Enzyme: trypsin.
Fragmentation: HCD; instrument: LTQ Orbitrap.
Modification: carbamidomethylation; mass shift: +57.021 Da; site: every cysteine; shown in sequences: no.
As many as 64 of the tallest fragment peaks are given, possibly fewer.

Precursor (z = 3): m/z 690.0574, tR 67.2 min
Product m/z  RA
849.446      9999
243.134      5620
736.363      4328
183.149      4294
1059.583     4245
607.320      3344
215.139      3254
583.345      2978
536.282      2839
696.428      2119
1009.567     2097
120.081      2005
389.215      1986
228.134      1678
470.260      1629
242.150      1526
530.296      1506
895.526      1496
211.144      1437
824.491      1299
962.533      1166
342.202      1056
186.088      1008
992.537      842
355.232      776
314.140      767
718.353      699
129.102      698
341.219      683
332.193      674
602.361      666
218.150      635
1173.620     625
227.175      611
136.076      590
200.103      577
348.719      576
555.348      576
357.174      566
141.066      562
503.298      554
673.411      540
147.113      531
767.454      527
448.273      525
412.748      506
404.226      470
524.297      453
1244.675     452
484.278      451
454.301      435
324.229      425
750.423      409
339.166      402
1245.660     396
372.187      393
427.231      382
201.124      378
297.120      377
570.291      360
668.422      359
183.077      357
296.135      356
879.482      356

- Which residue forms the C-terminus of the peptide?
  It is lysine (K).

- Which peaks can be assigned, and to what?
  147.113 -> y1, 218.150 -> y2, 332.193 -> y3, 389.215 -> y4, 536.282 -> y5, 607.320 -> y6, 736.363 -> y7, 849.446 -> y8, 962.533 -> y9, 1059.583 -> y10, 530.296 -> y10^2, 1173.620 -> y11, 243.134 -> b2, 342.202 -> b3, 470.260 -> b4, 583.345 -> b5, 696.428 -> b6, 824.491 -> b7, 895.526 -> b8, 1009.567 -> b9, 129.102 -> y1-18, 201.124 -> y2-17, 372.187 -> y4-17, 718.353 -> y7-18, 992.537 -> b9-17, 215.139 -> a2, 555.348 -> a5, 183.149 -> internal PI-28, 186.088 -> internal AN, 200.103 -> internal QA, 211.144 -> internal PI, 227.175 -> internal LL, 228.134 -> internal VQ, 242.150 -> internal QL, 324.229 -> internal PIL, 339.166 -> internal EVQ-18, 341.219 -> internal VQL, 355.232 -> internal QLL, 357.174 -> internal EVQ, 427.231 -> internal LQAN, 454.301 -> internal VQLL, 120.081 -> immonium F

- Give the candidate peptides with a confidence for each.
  1. LEVQLLQANPILEAFGNAK (prob. 99%)

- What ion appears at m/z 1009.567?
  m/z 1009.567 is labelled b9, which refers to the first 9 residues (LEVQLLQAN), charge 1+.